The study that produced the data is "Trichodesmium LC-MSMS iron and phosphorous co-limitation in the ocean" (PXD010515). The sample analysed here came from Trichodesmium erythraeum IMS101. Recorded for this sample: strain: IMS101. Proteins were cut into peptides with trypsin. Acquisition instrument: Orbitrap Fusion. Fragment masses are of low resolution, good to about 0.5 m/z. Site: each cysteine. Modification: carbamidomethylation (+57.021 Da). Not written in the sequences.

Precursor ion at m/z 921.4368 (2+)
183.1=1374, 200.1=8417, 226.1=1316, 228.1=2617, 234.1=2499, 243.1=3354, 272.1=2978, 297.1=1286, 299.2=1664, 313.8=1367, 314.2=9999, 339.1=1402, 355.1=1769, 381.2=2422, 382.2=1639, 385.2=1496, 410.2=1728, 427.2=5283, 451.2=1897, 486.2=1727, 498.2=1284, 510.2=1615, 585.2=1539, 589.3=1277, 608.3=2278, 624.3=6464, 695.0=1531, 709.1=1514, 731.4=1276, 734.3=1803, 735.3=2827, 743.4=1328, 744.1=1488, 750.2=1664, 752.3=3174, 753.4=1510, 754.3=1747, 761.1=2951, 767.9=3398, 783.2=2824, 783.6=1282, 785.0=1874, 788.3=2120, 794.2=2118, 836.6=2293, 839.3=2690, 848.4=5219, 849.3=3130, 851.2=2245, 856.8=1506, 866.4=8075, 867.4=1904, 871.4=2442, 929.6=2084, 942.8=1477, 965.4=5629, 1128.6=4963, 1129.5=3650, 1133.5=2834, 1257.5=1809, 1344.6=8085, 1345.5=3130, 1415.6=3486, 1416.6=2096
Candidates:
* AQNLASEYVNQNEFSK [99%]
Mods: none; Formula: C79H120N22O29; Theoretical neutral mass: 1840.8592 Da; Error: -0.1 ppm; Cleavages seen: 13 of 15; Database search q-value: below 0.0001; From protein: Peptidase M16-like (Tery_2773, Q110W8); Observed mass: 1840.859 Da; Order not shown by the fragments: A1-Q2, S15-K16
Identified fragments: b2-NH3 183.1; b2 200.1; y2 234.1; b3-NH3 297.1; b3 314.2; y3 381.2; b4-NH3 410.2; b4 427.2; b5 498.2; y4 510.2; b6 585.2; y5 624.3; y6-H2O 734.3; y6-NH3 735.3; y6 752.3; y6 M+1 753.4; y7-H2O 848.4; y7-H2O M+1 849.3; y7 866.4; y7 M+1 867.4; y8 965.4; y9 1128.6; y9 M+1 1129.5; y10 1257.5; y11 1344.6; y11 M+1 1345.5; y12 1415.6; y12 M+1 1416.6